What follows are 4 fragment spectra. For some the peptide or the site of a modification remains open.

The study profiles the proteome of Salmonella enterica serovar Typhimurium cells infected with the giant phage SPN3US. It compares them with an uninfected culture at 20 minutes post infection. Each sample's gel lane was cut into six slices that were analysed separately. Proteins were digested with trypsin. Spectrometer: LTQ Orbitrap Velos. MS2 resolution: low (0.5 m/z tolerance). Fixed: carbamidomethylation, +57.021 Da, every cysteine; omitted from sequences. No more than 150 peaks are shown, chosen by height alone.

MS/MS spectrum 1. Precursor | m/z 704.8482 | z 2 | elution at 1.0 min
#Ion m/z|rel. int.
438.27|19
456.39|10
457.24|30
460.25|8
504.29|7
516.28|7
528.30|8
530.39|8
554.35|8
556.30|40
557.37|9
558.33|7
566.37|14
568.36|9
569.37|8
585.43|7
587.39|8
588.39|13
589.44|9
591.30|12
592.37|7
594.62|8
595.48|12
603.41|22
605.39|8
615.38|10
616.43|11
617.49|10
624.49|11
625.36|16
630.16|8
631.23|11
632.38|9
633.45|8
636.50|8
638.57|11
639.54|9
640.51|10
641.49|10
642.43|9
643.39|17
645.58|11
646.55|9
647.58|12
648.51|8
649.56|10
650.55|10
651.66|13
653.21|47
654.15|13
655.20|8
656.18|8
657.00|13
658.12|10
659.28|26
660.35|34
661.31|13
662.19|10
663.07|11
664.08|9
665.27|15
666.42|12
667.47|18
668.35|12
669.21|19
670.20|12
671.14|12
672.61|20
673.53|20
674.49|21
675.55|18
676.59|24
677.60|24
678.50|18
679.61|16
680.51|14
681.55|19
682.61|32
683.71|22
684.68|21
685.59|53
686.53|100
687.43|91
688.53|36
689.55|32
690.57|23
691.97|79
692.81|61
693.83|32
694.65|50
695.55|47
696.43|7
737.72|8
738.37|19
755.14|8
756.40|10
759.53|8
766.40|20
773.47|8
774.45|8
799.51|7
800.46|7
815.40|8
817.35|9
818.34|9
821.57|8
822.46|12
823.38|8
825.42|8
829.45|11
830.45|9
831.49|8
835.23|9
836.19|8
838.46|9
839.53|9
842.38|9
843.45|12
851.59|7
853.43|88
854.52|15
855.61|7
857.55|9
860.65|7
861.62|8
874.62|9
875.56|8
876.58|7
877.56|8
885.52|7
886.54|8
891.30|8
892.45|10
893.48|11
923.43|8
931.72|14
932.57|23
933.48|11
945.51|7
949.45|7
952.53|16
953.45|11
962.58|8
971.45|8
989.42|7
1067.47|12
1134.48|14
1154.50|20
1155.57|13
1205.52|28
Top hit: (+26)-DLSDVSLSQYAGK, 85% or another sequence or form, 15%
Observed mass: 1407.682 Da
Residues the ladder does not order: D1-L2, G12-K13
Marked peaks:
438.27,y4
457.24,b4
528.30,a5
556.30,b5
557.37,b5 isotope
566.37,y5
653.21,y6
654.15,y6 isotope
738.37,b7-H2O
756.40,b7
766.40,y7
815.40,a8
825.42,b8-H2O
843.45,b8
853.43,y8
854.52,y8 isotope
952.53,y9
971.45,b9
1067.47,y10
1134.48,b10
1154.50,y11
1155.57,y11 isotope
1205.52,b11

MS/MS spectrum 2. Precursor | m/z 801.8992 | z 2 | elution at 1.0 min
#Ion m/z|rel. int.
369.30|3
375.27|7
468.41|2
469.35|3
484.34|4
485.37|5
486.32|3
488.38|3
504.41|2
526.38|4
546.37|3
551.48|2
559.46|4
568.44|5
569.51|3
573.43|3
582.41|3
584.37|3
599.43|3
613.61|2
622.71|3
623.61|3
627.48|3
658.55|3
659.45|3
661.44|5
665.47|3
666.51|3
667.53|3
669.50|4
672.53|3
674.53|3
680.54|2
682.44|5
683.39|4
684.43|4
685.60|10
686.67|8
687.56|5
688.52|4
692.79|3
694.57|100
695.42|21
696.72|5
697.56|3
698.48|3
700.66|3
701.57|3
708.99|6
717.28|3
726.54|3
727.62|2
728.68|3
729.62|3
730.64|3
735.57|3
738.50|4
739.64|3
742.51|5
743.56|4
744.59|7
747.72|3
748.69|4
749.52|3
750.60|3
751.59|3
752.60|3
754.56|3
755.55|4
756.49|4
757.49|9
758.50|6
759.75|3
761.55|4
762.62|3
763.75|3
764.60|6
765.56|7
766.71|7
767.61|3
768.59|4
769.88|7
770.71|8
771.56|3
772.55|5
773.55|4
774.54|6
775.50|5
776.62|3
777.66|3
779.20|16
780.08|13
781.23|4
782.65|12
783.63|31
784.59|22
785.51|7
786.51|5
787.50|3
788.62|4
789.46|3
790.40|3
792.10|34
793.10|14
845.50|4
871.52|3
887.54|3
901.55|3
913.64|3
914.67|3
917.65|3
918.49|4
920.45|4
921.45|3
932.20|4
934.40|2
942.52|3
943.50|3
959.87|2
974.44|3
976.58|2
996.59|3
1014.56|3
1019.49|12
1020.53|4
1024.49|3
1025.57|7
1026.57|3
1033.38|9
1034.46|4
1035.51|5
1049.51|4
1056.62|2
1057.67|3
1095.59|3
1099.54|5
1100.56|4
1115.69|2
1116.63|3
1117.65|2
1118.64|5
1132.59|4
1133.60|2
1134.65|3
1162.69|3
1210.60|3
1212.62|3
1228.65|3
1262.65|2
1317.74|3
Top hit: TLPQLEQMDGNSLR selected as M+1, 40% or TIPQLEQMDGNSLR selected as M+1, 40% or another sequence or form, 20%
I/L variants: identical fragment masses.
Observed mass: 1601.784 Da (M+1 peak)
Marked peaks (best match):
375.27,y3
546.37,y5
682.44,b6
685.60,y12-H2O(2+)
694.57,y12(2+)
920.45,y8
921.45,y8 isotope
1049.51,y9

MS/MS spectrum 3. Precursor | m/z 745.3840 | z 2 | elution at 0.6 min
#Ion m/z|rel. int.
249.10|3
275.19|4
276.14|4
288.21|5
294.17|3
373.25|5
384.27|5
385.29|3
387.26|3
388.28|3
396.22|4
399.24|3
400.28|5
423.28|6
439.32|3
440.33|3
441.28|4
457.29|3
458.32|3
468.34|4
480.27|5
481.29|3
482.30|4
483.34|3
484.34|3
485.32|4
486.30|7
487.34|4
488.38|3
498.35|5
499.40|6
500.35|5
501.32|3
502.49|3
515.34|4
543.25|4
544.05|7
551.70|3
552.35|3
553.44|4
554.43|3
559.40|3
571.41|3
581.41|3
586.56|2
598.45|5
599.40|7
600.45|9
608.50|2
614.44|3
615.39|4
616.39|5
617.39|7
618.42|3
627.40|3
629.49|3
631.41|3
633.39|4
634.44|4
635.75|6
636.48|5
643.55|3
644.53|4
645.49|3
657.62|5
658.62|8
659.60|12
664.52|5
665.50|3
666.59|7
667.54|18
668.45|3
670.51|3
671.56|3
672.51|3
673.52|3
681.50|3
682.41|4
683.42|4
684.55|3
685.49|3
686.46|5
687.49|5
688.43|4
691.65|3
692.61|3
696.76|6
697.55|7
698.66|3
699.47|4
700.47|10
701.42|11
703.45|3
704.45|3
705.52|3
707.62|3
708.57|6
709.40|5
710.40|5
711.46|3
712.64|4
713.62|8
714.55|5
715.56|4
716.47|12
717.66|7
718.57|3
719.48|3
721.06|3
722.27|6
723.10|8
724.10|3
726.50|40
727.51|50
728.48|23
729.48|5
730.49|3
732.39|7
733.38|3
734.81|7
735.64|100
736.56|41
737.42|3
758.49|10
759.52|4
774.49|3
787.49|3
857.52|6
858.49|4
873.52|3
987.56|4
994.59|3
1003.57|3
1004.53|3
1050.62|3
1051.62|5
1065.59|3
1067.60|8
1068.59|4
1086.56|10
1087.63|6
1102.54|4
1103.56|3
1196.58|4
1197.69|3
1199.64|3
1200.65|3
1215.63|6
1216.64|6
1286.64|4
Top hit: GVHEGH(ox)VAAEVIAGK, 90%
Observed mass: 1488.753 Da
Residues the ladder does not order: G1-V2, G14-K15
Marked peaks:
275.19,y3
276.14,b3-H2O
294.17,b3
423.28,b4
480.27,b5
615.39,b6-H2O
616.39,y6
633.39,b6
658.62,y13-H2O(2+)
667.54,y13(2+)
687.49,y7
732.39,b7
733.38,b7 isotope
758.49,y8
759.52,y8 isotope
1003.57,b10
1067.60,y11
1068.59,y11 isotope
1102.54,b11
1103.56,b11 isotope
1215.63,b12
1216.64,b12 isotope
1286.64,b13

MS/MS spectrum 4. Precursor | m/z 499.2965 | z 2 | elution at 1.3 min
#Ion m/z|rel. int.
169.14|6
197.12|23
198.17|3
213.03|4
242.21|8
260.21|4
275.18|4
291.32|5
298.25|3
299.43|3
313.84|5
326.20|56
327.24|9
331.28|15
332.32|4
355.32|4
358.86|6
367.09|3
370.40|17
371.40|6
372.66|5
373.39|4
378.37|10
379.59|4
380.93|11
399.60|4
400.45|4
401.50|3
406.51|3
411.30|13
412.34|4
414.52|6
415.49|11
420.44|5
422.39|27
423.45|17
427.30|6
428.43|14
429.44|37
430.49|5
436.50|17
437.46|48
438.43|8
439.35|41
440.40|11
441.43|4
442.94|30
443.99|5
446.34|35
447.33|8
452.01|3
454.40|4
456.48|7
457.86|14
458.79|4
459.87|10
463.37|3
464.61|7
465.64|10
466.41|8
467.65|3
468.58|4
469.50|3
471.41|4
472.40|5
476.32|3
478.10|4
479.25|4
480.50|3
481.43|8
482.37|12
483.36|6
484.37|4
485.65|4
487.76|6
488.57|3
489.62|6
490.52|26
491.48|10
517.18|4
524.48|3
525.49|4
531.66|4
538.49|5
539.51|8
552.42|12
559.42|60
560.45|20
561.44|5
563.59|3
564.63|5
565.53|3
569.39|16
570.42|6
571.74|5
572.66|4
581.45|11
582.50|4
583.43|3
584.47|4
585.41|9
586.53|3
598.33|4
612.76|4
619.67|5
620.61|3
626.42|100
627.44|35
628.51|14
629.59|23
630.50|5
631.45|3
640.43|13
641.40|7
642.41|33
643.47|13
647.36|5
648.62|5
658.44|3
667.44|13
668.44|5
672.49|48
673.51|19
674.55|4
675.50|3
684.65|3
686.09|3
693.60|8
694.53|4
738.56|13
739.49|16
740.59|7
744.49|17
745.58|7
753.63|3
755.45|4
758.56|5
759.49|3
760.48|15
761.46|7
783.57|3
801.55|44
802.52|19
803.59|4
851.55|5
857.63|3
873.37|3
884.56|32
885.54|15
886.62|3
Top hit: not identified
Observed mass: 996.578 Da